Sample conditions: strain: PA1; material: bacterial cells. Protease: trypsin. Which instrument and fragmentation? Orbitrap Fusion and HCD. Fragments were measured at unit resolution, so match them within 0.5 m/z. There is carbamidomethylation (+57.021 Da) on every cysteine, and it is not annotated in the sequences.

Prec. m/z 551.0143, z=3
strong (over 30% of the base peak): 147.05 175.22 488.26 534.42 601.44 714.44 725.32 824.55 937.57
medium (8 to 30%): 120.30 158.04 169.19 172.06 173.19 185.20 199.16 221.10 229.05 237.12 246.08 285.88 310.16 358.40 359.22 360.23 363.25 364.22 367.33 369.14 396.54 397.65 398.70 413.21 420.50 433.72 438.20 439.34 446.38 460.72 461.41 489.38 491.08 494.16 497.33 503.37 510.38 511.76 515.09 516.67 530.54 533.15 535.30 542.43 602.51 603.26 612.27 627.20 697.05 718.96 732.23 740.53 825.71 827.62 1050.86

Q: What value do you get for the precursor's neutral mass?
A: Take the m/z, subtract 1.00728, multiply what remains by 3, and you get 1650.021 Da.

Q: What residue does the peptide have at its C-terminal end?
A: Arginine, R.

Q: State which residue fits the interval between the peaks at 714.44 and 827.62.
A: The two peaks differ by 113.18; this matches leucine or isoleucine (L/I), residue mass 113.08.

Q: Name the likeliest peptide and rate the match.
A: LRQLVDVLLLEIAR [0.99]

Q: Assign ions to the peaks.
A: 601.44 [y5+]; 488.26 [y4+]; 824.55 [b7+]; 714.44 [y6+]; 725.32 [b6+]; 937.57 [b8+]; 175.22 [y1+]; 825.71 [b7+ 13C]; 827.62 [y7+]; 602.51 [y5+ 13C]; 363.25 [b6++]; 489.38 [y4+ 13C]; 1050.86 [b9+]; 246.08 [y2+]

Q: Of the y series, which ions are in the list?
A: y1, y2, y4, y5, y6 and y7.

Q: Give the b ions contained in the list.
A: b6, b7, b8 and b9.

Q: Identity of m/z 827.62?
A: The identity of the m/z 827.62 peak is y7+: the last 7 residues (LLLEIAR), charge 1+.